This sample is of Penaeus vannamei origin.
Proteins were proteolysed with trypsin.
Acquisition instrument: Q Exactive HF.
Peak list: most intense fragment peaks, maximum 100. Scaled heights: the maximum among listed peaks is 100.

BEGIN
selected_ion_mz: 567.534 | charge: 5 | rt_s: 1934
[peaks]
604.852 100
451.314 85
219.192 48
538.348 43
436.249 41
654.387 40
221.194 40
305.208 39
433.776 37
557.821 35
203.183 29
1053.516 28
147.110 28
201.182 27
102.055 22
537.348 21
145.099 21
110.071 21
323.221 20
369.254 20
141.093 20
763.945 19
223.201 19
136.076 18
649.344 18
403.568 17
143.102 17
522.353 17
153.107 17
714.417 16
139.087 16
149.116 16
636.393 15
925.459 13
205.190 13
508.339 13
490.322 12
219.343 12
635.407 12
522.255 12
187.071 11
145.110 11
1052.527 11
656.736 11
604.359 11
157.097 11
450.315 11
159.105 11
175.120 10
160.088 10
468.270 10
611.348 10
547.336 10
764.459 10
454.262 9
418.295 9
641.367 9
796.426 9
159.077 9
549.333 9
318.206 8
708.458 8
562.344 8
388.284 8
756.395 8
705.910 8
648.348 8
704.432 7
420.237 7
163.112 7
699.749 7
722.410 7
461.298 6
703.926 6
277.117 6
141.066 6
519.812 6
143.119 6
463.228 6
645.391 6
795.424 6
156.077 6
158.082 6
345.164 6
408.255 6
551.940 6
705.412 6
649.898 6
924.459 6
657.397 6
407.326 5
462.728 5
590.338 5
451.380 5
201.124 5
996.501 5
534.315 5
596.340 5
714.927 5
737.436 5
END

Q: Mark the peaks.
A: 451.314 (y1 +K(+304.21)) | 522.353 (y2 +A) | 636.393 (y3 +N) | 737.436 (y4 +T) | 649.898 (y6++ +K(+304.21)E) | 714.417 (y7++ +E) | 763.945 (y8++ +V) | 420.237 (y13^5) | 369.254 (b1++ +(+304.21)-K(+304.21)) | 433.776 (b2++ +E) | 490.322 (b3++ +I) | 547.336 (b4++ +N) | 604.852 (b5++ +D) | 654.387 (b6++ +V) | 703.926 (b7++ +V) | 656.736 (b9+++ +EK(+304.21)) | 699.749 (b10+++ +E) | 641.367 (y6-NH3++) | 705.412 (y7-H2O++) | 705.910 (y7-NH3++) | 538.348 (b4-H2O++) | 596.340 (b5-NH3++) | 645.391 (b6-H2O++) | 102.055 (immonium E) | 305.208 (intact tag) | 704.432 (b7++ iso1)

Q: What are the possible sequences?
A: (+304.21)-K(+304.21)EINDVVEK(+304.21)ETNAK(+304.21)
Confidence: highly likely